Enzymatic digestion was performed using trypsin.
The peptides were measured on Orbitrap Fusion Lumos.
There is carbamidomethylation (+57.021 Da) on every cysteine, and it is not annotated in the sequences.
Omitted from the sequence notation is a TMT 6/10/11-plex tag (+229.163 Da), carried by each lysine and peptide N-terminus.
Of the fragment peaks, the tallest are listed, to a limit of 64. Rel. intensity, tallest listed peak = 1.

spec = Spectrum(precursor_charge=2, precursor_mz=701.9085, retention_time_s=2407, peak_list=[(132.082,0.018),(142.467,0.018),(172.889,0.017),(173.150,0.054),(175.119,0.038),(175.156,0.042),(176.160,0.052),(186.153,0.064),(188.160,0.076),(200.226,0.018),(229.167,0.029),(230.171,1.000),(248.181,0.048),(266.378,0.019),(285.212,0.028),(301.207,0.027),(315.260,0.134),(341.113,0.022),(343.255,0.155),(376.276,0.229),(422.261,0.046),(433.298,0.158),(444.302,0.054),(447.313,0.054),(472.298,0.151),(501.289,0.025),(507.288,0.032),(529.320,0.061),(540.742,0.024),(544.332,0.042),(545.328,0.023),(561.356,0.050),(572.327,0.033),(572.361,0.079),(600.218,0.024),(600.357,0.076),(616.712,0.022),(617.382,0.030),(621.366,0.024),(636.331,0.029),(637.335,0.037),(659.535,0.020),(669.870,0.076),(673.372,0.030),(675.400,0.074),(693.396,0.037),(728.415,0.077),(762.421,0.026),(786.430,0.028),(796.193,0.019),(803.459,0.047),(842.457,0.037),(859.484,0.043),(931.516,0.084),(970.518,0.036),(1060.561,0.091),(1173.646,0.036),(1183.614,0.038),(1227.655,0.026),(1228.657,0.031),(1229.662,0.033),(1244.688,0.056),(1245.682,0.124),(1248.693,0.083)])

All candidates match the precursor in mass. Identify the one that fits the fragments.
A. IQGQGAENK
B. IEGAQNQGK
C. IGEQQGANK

Select B (IEGAQNQGK).

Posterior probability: 0.99
Assigned peaks:
230.171: intact tag
376.276: y1
433.298: y2
343.255: b1
472.298: b2
315.260: a1
1060.561: y8
931.516: y7
572.361: a4
728.415: b5
600.357: b4
675.400: y4
529.320: b3
444.302: a2
561.356: y3
803.459: y5
544.332: y3-NH3
693.396: p-NH3^2
842.457: b6
970.518: b7
786.430: y5-NH3